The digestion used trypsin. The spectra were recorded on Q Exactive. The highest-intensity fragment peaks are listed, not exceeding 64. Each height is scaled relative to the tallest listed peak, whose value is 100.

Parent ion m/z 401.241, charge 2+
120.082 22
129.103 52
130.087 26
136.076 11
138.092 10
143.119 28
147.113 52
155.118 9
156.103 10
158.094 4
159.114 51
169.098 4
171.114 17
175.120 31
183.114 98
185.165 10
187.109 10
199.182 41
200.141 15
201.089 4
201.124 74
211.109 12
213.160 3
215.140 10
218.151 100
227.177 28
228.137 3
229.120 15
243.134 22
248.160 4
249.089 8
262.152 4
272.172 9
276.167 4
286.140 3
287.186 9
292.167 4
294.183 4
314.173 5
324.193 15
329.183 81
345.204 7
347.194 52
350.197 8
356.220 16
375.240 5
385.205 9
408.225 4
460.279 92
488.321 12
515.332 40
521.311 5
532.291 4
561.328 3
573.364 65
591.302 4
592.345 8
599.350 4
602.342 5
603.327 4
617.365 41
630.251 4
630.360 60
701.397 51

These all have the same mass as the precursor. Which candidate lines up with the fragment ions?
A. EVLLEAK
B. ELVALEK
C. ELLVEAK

Option A.

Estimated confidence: high, 98%
Peak annotations:
y1-H2O	129.103
y1-NH3	130.087
y1	147.113
int(VL-CO)	185.165
int(LL-CO)	199.182
y2-H2O	200.141
int(EA)	201.089
a2	201.124
b2-H2O	211.109
int(VL)	213.160
int(LE-CO)	215.140
y2	218.151
int(LL)	227.177
b2	229.120
int(LE)	243.134
y5^2+	287.186
int(LEA)	314.173
b3-H2O	324.193
y3-H2O	329.183
y3	347.194
int(LLE)	356.220
y4	460.279
y5	573.364